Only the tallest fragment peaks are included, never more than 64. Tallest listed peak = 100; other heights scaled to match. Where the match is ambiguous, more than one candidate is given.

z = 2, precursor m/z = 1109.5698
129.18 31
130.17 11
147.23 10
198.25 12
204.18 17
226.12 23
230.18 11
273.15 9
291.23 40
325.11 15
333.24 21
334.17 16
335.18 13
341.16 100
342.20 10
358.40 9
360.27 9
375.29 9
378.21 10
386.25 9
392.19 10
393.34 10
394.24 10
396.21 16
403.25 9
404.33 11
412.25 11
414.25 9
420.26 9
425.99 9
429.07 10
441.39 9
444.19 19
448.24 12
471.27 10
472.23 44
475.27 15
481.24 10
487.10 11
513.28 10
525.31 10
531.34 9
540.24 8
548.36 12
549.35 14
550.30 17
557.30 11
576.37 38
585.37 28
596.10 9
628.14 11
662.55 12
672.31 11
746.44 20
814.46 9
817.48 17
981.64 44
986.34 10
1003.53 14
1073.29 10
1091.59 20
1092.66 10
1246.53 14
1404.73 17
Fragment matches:
* 129.18 = y1-H2O
* 147.23 = y1
* 204.18 = y2
* 230.18 = b2
* 273.15 = y3-H2O
* 291.23 = y3
* 386.25 = y4-H2O
* 404.33 = y4
* 475.27 = y5
* 576.37 = y6
* 746.44 = y8
* 814.46 = b7
* 817.48 = y9
* 1003.53 = y11
* 1246.53 = y14
* 1404.73 = y16
Rank 1: TKPQDMISAGGESVAGITAISGK - 99%
Modifications: none
Elemental formula: C93H160N26O34S
Theoretical neutral mass: 2217.1311 Da
Error: -2.7 ppm
Matched intensity: 28%
Bond coverage: 12 of 22
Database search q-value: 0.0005
Protein match: Calpastatin (CAST, P20810)
Location: 101-123
Species: Homo sapiens
Observed mass: 2217.125 Da
Order not fixed by the main ion series: T1-K2, P3-I7, S8-A9, G10-E12, S13-V14, G16-I17

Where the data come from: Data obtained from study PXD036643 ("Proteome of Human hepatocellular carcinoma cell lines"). The specimen is from Homo sapiens. enzyme=trypsin. The spectra come from Q Exactive HF, and fragmentation was by HCD. Fragment masses are of low resolution, good to about 0.5 m/z.